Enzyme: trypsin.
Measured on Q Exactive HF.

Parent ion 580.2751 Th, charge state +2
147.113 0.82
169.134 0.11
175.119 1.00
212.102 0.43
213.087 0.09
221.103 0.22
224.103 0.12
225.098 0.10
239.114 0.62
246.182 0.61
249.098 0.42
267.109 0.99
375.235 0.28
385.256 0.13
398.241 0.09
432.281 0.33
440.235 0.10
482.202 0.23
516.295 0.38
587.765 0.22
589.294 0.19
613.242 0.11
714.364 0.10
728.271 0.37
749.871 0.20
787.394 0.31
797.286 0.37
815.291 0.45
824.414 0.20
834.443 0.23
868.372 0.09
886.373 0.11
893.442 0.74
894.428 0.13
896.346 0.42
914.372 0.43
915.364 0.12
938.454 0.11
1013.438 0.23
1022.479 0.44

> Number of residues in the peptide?
Peptide length = 10 residues.

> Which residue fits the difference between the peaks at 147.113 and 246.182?
The residue mass of valine (V) is 99.068, which matches the gap of 99.069.

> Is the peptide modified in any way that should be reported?
Nope.

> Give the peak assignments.
ion	m/z
y(1)	147.113
a(2)	239.114
y(2)	246.182
b(2)-H2O	249.098
b(2)	267.109
y(4)	432.281
b(4)	482.202
b(5)	613.242
b(6)	728.271
b(7)-H2O	797.286
b(7)	815.291
a(8)	886.373
y(8)	893.442
b(8)-H2O	896.346
b(8)	914.372
b(9)	1013.438
y(9)	1022.479

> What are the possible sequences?
#1 HESQMDSVVK | 0.99

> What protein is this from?
Receptor expression-enhancing protein 5 (REEP5, Q00765), residues 148 to 157.

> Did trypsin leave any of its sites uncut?
Zero.

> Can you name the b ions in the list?
b2, b4, b5, b6, b7, b8 and b9.

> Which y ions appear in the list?
y1, y2, y4, y8 and y9.